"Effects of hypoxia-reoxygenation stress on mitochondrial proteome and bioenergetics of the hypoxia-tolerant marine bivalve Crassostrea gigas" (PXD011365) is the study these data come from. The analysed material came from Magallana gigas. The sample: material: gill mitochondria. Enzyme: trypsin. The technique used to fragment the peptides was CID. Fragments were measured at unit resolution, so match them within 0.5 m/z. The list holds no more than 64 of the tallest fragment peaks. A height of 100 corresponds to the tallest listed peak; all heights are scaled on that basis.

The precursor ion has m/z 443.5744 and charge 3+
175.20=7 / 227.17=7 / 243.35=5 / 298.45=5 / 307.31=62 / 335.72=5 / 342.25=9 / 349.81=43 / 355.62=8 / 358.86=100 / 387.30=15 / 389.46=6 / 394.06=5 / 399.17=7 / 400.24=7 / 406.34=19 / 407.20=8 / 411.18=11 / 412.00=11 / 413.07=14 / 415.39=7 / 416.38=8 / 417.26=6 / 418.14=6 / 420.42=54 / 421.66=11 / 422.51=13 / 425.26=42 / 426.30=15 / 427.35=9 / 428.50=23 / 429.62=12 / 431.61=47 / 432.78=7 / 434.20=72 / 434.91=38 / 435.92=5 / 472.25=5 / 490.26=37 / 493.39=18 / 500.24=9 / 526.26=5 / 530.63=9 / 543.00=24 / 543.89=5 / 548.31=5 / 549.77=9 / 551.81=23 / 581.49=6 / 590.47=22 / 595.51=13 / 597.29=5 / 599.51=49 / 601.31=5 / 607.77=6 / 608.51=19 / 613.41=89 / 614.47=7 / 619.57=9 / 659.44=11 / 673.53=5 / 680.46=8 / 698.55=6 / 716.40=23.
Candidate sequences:
1. LLRDDPETKEI [99%]
Chemical formula: C57H97N15O21
Calculated monoisotopic mass: 1327.6983 Da
Share of listed intensity explained: 44%
Protein match: Integrin alpha second immunoglobulin-like domain-containing protein (A0A8W8M8W7)
Location: 1111-1121
Organism: Magallana gigas
Residues the ladder does not order: R3-D4, P6-E7, T8-E10
Peak annotations:
- 227.17: b2+
- 307.31: b5++
- 358.86: y6++
- 411.18: b7-H2O++
- 416.38: y7++
- 420.42: b7++
- 472.25: y4-H2O+
- 490.26: y4+
- 551.81: y9++
- 590.47: b10-H2O++
- 599.51: b10++
- 608.51: y10++
- 613.41: b5+
- 614.47: b5+ isotope
- 716.40: y6+